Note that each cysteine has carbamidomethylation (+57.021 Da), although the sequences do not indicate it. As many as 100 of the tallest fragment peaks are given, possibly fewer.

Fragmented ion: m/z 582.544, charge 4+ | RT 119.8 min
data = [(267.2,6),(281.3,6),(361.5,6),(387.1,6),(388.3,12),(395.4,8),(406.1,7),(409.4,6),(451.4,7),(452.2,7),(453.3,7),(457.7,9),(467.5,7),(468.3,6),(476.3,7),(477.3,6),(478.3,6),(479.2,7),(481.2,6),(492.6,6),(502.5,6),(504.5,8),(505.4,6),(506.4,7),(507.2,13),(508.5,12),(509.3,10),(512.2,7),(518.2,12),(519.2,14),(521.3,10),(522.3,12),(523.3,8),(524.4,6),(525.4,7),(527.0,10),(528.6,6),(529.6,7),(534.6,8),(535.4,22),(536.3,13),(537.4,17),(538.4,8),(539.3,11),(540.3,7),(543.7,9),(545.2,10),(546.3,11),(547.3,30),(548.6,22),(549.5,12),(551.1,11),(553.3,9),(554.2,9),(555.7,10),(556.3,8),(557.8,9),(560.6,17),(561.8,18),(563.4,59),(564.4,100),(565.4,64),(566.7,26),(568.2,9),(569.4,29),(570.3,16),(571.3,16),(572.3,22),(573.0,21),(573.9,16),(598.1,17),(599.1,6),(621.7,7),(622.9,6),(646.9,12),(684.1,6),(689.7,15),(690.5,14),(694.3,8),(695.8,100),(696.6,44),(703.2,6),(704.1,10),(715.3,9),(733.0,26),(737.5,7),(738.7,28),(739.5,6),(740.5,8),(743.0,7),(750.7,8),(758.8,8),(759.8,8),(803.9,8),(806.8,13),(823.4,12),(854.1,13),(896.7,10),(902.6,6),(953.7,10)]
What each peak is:
* 388.3 = y3 +VNR
* 535.4 = y4 +F
* 646.9 = y10²⁺
* 854.1 = y14²⁺
* 695.8 = y18³⁺
* 507.2 = b5
* 758.8 = b14²⁺
* 896.7 = b16²⁺ +QM[Oxidation]
* 518.2 = b10²⁺ or y4-NH3
Assignment: LQGAHLTSILSHEEQM[Oxidation]FVNR at M+1
Reliability: 75%
Competing matches: LQGAHLTSILSHEEQ[Deamidated]M[Oxidation]FVNR (confidence 5%); LQ[Deamidated]GAHLTSILSHEEQM[Oxidation]FVNR (confidence 5%)
Protein: Versican core protein (VCAN, P13611); Location: 3199-3218; Observed mass: 2326.147 Da (M+1 peak)

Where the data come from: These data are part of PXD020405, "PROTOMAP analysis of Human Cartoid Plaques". Organism of origin: Homo sapiens. Sample conditions: material: carotid atherosclerotic plaque tissue; clinical group: carotid atherosclerosis; method: SDS-PAGE in-gel tryptic digest, label-free LC-MS/MS; fraction: gel band 2. Protein cleavage by trypsin. Ion dissociation was performed by CID. Low-resolution MS/MS; allow 0.5 m/z on fragment masses.